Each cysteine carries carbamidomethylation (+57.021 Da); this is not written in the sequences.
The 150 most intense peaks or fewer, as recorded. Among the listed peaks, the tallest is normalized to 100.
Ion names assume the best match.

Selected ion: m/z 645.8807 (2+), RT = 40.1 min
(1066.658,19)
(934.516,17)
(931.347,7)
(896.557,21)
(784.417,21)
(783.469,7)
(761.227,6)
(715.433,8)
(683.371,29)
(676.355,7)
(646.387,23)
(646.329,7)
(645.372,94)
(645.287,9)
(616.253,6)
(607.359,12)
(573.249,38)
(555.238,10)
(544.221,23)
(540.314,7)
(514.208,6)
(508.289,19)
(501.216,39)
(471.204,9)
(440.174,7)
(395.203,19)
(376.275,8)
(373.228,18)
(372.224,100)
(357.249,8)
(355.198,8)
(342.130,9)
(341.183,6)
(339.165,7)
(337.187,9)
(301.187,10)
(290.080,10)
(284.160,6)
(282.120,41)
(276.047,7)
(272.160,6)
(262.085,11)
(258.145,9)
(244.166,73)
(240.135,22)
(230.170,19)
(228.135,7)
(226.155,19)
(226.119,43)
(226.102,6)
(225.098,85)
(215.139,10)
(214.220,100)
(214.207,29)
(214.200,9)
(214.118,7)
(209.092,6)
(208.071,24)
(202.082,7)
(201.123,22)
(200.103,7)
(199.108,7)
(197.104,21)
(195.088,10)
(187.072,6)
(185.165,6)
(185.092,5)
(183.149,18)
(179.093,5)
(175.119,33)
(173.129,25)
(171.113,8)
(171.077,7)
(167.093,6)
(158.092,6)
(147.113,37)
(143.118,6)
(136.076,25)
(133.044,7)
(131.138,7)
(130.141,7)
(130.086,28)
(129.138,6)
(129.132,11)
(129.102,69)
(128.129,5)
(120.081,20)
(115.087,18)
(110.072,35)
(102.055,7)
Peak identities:
147.113 → y1+ +K
244.166 → y2+ +P
357.249 → y3+ +L
783.469 → y7+
896.557 → y8+ +L
1066.658 → y10+ +GL
225.098 → b2+ +SH
282.120 → b3+ +G
395.203 → b4+ +L
508.289 → b5+ +L
607.359 → b6+ +V
934.516 → b9+ +QQA
129.102 → y1-H2O+
130.086 → y1-NH3+
226.155 → y2-H2O+
197.104 → a2+
110.072 → immonium H
226.102 → b2+ M+1
Ranked matches:
- SHGLLVQQALPK (confident, 99%)
Modifications: none; Calculated mass: 1289.7456 Da; Neutral mass: 1289.747 Da; Residues the ladder does not order: S1-H2, Q7-A9

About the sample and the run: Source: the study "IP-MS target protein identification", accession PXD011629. The sample: material: SDS-PAGE gel band of immunoprecipitate; treatment: immunoprecipitation with monoclonal antibody; extract: antibody pull-down, in-gel digest. Proteolysis: trypsin. The technique used to fragment the peptides was HCD.